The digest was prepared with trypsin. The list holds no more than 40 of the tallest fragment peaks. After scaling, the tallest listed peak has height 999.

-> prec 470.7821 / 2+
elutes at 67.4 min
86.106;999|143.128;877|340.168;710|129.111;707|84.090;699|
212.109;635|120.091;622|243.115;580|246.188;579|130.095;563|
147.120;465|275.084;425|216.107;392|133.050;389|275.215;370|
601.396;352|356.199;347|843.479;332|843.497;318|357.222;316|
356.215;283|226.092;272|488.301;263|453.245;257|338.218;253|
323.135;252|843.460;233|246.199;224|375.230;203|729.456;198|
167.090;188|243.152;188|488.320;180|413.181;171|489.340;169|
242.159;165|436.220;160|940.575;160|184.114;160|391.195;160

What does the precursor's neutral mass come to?
It comes to 939.550 Da, via (m/z − 1.00728) × 2.

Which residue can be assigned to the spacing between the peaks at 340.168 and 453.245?
That is a gap of 113.077, so it matches leucine or isoleucine (L/I) (residue mass 113.084).

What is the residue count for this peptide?
Its length is 8 residues.

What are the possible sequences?
  PNQLLEVK (0.99)

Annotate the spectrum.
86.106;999 unassigned|143.128;877 unassigned|340.168;710 b3|129.111;707 unassigned|84.090;699 unassigned|
212.109;635 unassigned|120.091;622 unassigned|243.115;580 unassigned|246.188;579 y2|130.095;563 unassigned|
147.120;465 unassigned|275.084;425 unassigned|216.107;392 unassigned|133.050;389 unassigned|275.215;370 unassigned|
601.396;352 y5|356.199;347 unassigned|843.479;332 unassigned|843.497;318 y7|357.222;316 y3-H2O|
356.215;283 unassigned|226.092;272 unassigned|488.301;263 y4|453.245;257 b4|338.218;253 unassigned|
323.135;252 b3-NH3|843.460;233 unassigned|246.199;224 unassigned|375.230;203 y3|729.456;198 y6|
167.090;188 unassigned|243.152;188 unassigned|488.320;180 unassigned|413.181;171 unassigned|489.340;169 unassigned|
242.159;165 unassigned|436.220;160 b4-NH3|940.575;160 unassigned|184.114;160 unassigned|391.195;160 unassigned